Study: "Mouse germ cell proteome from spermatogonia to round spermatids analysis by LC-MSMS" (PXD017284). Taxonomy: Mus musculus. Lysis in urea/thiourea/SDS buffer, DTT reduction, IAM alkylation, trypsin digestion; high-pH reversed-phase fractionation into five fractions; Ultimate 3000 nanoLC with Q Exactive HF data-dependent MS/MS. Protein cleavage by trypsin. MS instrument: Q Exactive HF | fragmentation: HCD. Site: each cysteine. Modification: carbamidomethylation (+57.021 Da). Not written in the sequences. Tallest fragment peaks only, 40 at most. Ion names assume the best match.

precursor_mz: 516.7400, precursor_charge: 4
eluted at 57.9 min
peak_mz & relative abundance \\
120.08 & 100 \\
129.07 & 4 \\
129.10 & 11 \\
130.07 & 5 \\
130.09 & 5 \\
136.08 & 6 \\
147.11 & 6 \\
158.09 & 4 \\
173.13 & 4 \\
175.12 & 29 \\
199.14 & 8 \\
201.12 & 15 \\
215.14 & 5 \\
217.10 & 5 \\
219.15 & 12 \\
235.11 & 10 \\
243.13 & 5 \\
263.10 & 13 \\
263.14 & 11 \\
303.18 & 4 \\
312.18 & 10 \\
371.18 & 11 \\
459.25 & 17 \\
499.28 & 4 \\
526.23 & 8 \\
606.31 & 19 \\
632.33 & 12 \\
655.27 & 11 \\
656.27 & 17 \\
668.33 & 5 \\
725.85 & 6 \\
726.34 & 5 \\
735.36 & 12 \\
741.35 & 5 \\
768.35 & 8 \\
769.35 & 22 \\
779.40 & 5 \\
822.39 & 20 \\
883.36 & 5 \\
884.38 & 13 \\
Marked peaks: 175.12 -> y1 +R | 312.18 -> y2 +H | 459.25 -> y3 +F | 606.31 -> y4 +F | 735.36 -> y5 +E | 822.39 -> y6 +S | 158.09 -> y1-NH3 | 219.15 -> a2 | 173.13 -> int(LS-CO) | 201.12 -> int(LS) | 235.11 -> int(FD-CO) | 263.10 -> int(FD) | 120.08 -> imm. F
Best match: VFDEHKEEDLSEFFHR
Estimated probability: 0.90
Modifications: none | Chemical formula: C93H130N24O30 | Explained intensity: 55% | Cleavages seen: 6 of 15 | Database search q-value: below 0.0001 | Protein match: Protein diaphanous homolog 3 (Diaph3, Q9Z207) | Protein positions: 370-385 | Order taken from the database: V1-L10